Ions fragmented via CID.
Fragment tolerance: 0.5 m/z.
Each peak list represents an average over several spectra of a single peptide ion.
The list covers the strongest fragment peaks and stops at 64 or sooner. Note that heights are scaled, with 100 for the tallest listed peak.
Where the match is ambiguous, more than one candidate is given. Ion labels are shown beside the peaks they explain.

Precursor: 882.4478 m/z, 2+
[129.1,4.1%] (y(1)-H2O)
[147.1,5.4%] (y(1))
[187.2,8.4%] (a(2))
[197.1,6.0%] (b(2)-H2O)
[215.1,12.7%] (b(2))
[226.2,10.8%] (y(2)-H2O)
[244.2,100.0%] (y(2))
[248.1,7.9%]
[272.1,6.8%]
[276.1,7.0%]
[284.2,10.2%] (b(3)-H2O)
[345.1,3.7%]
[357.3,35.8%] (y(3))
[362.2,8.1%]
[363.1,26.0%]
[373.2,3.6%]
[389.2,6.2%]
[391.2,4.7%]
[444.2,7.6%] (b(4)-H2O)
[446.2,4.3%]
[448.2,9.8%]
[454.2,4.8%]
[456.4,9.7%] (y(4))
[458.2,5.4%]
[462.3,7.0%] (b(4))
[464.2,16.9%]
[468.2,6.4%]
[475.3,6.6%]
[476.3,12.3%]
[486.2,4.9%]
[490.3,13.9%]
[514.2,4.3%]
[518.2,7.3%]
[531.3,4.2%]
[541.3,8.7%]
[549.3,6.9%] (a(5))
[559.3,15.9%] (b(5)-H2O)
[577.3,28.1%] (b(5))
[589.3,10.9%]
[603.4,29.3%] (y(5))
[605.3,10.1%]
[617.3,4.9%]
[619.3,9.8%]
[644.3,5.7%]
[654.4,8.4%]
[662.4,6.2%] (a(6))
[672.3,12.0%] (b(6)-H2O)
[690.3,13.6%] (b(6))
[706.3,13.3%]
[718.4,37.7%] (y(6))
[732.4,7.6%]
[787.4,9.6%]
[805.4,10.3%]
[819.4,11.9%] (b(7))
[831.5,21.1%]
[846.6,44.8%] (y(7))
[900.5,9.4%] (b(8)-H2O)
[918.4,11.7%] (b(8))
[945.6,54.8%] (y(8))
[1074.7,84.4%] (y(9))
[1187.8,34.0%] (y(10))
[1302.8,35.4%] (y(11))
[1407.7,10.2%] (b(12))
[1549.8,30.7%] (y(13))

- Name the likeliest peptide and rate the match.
  * ITSC[+57.0215]DIEVQDFVIPK (prob. 99%)

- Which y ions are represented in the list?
  y1, y2, y3, y4, y5, y6, y7, y8, y9, y10, y11 and y13.

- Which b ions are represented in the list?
  b2, b4, b5, b6, b7, b8 and b12.

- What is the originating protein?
  Cytochrome P450 2D10 (Cyp2d10, P12939), residues 380 to 394.